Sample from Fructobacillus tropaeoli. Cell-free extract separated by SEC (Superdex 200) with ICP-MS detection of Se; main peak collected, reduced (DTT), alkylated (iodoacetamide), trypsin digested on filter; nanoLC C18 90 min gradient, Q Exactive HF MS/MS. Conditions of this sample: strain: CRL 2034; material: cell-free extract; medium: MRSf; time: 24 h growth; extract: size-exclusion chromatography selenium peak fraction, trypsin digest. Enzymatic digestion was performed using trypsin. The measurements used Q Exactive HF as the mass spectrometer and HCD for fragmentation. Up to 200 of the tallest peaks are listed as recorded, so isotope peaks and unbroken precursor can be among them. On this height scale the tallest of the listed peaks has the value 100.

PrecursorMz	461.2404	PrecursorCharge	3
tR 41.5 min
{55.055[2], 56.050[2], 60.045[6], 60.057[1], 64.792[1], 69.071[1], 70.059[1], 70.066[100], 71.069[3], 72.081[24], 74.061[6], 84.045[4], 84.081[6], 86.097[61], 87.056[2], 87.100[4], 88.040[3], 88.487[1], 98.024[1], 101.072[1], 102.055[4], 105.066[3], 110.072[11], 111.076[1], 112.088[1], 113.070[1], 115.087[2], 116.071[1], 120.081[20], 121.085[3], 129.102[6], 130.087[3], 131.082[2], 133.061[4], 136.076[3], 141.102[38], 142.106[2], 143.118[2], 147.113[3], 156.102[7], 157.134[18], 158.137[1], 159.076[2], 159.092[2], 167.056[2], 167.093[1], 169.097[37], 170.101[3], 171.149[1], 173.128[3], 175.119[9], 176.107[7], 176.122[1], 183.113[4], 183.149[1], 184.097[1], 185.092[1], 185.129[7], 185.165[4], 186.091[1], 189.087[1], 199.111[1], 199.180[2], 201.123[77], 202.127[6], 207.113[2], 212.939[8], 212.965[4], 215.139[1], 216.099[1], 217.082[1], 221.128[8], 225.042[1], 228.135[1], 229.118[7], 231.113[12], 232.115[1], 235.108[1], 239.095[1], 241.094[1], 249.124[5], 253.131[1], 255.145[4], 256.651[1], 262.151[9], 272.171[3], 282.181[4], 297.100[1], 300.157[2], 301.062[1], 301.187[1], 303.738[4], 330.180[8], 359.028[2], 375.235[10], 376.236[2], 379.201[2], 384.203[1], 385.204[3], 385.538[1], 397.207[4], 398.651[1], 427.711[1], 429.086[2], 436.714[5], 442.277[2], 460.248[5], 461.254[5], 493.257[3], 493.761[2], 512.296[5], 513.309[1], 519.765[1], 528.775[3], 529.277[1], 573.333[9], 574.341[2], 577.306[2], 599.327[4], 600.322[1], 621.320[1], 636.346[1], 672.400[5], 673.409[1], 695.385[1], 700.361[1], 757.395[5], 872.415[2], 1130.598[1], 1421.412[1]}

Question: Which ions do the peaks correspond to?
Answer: 175.119 -> y1 | 262.151 -> y2 | 375.235 -> y3 | 512.296 -> y4 | 256.651 -> y4++ | 599.327 -> y5 | 757.395 -> y7 | 379.201 -> y7++ | 872.415 -> y8 | 436.714 -> y8++ | 493.257 -> y9++ | 528.775 -> y10++ | 577.306 -> y11++ | 385.204 -> y11+++ | 229.118 -> b2 | 397.207 -> b4 | 427.711 -> y8-H2O++ | 519.765 -> y10-H2O++ | 88.040 -> a1 | 201.123 -> a2 | 131.082 -> internal-GT-CO | 141.102 -> internal-PA-CO | 157.134 -> internal-AL-CO | 159.076 -> internal-GT | 169.097 -> internal-PA | 185.129 -> internal-AL | 189.087 -> internal-TS | 282.181 -> internal-IPA | 300.157 -> internal-ALD | 60.045 -> imm. S | 70.066 -> imm. P | 74.061 -> imm. T | 86.097 -> imm. L/I | 110.072 -> imm. H | 112.088 -> imm. R-NH3 | 71.069 -> imm. P isotope | 87.100 -> imm. L/I isotope | 111.076 -> imm. H isotope | 142.106 -> internal-PA-CO isotope | 158.137 -> internal-AL-CO isotope | 170.101 -> internal-PA isotope | 176.122 -> y1 isotope | 202.127 -> a2 isotope | 376.236 -> y3 isotope | 385.538 -> y11+++ isotope | 493.761 -> y9++ isotope | 529.277 -> y10++ isotope

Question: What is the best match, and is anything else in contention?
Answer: DIPALDGTSHLSR
Assignment confidence: almost certain, 99%
Next best: none found